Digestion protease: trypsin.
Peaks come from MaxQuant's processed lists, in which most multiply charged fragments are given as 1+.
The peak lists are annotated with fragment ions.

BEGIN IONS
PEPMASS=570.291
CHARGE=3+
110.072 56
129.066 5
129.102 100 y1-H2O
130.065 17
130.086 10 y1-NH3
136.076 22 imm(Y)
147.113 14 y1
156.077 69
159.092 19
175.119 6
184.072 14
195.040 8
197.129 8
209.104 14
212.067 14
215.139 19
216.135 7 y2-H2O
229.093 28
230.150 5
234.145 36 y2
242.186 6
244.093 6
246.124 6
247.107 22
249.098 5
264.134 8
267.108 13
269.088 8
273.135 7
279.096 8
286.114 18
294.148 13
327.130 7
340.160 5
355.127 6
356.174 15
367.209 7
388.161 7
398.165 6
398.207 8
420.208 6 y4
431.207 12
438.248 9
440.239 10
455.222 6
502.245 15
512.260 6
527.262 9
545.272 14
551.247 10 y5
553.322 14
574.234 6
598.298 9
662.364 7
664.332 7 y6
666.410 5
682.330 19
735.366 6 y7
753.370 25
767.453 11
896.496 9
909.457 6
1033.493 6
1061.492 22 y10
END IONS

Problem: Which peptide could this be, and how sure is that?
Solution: {"KYDLKPNDAIMADSK": "confident, 99%"}

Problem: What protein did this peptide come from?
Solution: Adenosine kinase (LOC118271573, A0A9R0D7Q2, Spodoptera frugiperda), residues 39 to 53 (not unique: other genes encoding it, 1).